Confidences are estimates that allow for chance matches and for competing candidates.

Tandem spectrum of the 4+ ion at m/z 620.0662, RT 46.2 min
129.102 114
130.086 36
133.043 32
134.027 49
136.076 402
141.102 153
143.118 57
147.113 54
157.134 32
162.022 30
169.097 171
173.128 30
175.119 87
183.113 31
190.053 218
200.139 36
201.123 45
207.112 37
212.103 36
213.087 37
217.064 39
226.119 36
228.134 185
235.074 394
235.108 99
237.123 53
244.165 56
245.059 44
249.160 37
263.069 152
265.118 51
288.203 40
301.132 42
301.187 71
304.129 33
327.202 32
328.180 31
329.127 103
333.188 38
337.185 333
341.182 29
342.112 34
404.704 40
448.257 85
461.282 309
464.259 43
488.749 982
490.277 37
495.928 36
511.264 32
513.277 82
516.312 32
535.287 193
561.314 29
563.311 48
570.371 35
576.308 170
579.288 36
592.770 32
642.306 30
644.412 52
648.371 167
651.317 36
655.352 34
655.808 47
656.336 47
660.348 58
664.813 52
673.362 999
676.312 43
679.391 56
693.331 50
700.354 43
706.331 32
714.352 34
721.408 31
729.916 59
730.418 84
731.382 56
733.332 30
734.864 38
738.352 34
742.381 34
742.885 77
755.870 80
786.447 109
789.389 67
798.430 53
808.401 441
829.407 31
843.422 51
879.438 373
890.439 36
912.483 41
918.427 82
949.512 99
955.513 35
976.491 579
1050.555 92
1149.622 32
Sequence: (+43.01)-AIVHDNKDGTYAVTYIPDKTGR
Confidence: 99%
Molecular formula: C108H169N31O36
Theoretical neutral mass: 2476.2347 Da
Precursor error: +0.4 ppm
Neutral mass: 2476.236 Da
Peak assignments: 175.119 is y1; 333.188 is y3; 461.282 is y4; 576.308 is y5; 673.362 is y6; 337.185 is y6++; 786.447 is y7; 949.512 is y8; 1050.555 is y9; 1149.622 is y10; 742.885 is y13++; 228.134 is b2; 327.202 is b3; 464.259 is b4; 579.288 is b5; 693.331 is b6; 664.813 is b12++; 714.352 is b13++; 655.352 is y6-H2O; 656.336 is y6-NH3; 328.180 is y6-H2O++; 655.808 is b12-H2O++; 755.870 is b14-H2O++; 200.139 is a2; 341.182 is int PDK; 136.076 is Imm-Y

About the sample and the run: Organism(s): Homo sapiens. Experimental condition: clinical group: histologically normal; time: fetal; material: ovary; extract: basic reversed-phase peptide fractionation; method: basic reversed-phase fractionation, LTQ Orbitrap Elite; fraction: 07. Digest: trypsin. Precursor fragmentation: HCD.